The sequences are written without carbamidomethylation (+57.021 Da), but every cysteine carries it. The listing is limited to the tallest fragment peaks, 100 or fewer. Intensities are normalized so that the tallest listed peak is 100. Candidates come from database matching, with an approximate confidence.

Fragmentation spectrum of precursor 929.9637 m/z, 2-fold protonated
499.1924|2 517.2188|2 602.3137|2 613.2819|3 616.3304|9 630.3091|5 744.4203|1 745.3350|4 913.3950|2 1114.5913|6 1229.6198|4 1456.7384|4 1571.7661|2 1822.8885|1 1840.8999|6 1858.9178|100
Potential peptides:
- STVDNIDWPSKPGLSDK, 0.90
Modified residues: none
Intensity explained: 94%
Bonds covered: 7 of 16
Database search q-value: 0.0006
Annotated peaks: 1858.92: parent | 616.33: y6 | 1114.59: y10 | 630.31: b6 | 745.34: b7 | 1456.74: y13 | 1229.62: y11 | 613.28: b6-NH3 | 913.40: b8-H2O | 1571.77: y14 | 602.31: a6 | 517.22: b5 | 744.42: y7

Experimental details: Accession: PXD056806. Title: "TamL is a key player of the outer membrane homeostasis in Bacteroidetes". The analysed material came from Flavobacterium johnsoniae. Sample details: medium: CYE medium. Proteins were proteolysed with trypsin. Spectra were acquired on timsTOF Pro.